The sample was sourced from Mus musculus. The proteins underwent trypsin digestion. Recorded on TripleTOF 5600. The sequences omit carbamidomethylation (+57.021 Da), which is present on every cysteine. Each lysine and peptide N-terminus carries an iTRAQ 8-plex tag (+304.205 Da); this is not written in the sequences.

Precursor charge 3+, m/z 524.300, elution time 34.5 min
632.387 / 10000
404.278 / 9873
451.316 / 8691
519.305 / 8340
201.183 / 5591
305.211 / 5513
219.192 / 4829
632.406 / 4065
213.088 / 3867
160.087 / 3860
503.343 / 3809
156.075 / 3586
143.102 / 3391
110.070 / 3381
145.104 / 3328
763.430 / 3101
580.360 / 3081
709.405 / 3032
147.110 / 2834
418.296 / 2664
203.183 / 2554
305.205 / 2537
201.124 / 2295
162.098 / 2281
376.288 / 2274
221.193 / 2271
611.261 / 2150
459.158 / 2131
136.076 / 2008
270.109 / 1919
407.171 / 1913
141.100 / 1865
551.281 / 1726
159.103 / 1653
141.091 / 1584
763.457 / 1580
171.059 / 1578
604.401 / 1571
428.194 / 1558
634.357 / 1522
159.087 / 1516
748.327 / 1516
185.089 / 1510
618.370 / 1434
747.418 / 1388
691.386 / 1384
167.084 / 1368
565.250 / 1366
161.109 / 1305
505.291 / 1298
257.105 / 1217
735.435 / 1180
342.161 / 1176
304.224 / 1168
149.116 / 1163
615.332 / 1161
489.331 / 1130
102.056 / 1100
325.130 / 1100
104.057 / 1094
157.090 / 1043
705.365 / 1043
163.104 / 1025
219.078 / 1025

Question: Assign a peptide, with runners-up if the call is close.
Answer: VVEMVEEK
Certainty: 99%

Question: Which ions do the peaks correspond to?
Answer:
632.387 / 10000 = b3
404.278 / 9873 = b1
451.316 / 8691 = y1
519.305 / 8340 = none
201.183 / 5591 = none
305.211 / 5513 = whole tag
219.192 / 4829 = none
632.406 / 4065 = none
213.088 / 3867 = none
160.087 / 3860 = none
503.343 / 3809 = b2
156.075 / 3586 = none
143.102 / 3391 = none
110.070 / 3381 = none
145.104 / 3328 = none
763.430 / 3101 = b4
580.360 / 3081 = y2
709.405 / 3032 = y3
147.110 / 2834 = none
418.296 / 2664 = none
203.183 / 2554 = none
305.205 / 2537 = none
201.124 / 2295 = none
162.098 / 2281 = none
376.288 / 2274 = a1
221.193 / 2271 = none
611.261 / 2150 = none
459.158 / 2131 = none
136.076 / 2008 = none
270.109 / 1919 = none
407.171 / 1913 = none
141.100 / 1865 = none
551.281 / 1726 = none
159.103 / 1653 = none
141.091 / 1584 = none
763.457 / 1580 = none
171.059 / 1578 = none
604.401 / 1571 = a3
428.194 / 1558 = none
634.357 / 1522 = none
159.087 / 1516 = none
748.327 / 1516 = none
185.089 / 1510 = none
618.370 / 1434 = none
747.418 / 1388 = none
691.386 / 1384 = y3-H2O
167.084 / 1368 = none
565.250 / 1366 = none
161.109 / 1305 = none
505.291 / 1298 = none
257.105 / 1217 = none
735.435 / 1180 = a4
342.161 / 1176 = none
304.224 / 1168 = none
149.116 / 1163 = none
615.332 / 1161 = none
489.331 / 1130 = none
102.056 / 1100 = none
325.130 / 1100 = none
104.057 / 1094 = none
157.090 / 1043 = none
705.365 / 1043 = none
163.104 / 1025 = none
219.078 / 1025 = none